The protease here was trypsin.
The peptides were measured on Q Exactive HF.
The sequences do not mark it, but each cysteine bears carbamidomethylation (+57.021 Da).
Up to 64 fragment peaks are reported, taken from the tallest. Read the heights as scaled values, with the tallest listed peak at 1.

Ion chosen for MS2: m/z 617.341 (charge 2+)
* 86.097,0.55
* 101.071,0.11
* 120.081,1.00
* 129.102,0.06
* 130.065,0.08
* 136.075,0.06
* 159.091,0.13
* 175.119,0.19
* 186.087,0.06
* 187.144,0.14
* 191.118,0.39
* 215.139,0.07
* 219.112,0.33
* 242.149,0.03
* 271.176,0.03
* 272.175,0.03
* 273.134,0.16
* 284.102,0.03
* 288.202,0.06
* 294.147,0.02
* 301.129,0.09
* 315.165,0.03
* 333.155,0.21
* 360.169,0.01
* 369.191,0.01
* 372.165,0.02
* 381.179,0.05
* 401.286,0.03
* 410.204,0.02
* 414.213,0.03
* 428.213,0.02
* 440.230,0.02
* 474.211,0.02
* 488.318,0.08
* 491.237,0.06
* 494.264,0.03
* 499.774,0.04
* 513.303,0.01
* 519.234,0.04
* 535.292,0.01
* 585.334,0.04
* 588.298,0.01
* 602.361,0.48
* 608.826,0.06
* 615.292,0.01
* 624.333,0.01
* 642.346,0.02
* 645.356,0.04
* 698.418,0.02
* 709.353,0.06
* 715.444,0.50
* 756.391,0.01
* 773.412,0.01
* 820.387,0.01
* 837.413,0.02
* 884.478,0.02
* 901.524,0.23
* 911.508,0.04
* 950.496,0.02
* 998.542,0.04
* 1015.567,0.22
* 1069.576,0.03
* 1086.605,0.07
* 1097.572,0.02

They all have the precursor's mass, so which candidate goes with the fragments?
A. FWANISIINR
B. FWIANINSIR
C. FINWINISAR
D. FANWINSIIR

Answer: D
Matching b and y ions: 5 for A, 4 for B, 2 for C and 12 for D.

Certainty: 99%
Matched peaks: 175.119 -> y1, 288.202 -> y2, 401.286 -> y3, 488.318 -> y4, 602.361 -> y5, 715.444 -> y6, 901.524 -> y7, 1015.567 -> y8, 1086.605 -> y9, 219.112 -> b2, 333.155 -> b3, 519.234 -> b4, 271.176 -> y2-NH3, 585.334 -> y5-NH3, 698.418 -> y6-NH3, 998.542 -> y8-NH3, 499.774 -> y8-NH3++, 1069.576 -> y9-NH3, 535.292 -> y9-NH3++, 615.292 -> b5-NH3, 191.118 -> a2, 491.237 -> a4, 608.826 -> prec-NH3++, 186.087 -> internal AN, 273.134 -> internal NW-CO, 301.129 -> internal NW, 315.165 -> internal INS, 372.165 -> internal ANW, 414.213 -> internal NWI, 86.097 -> immonium L/I, 120.081 -> immonium F, 159.091 -> immonium W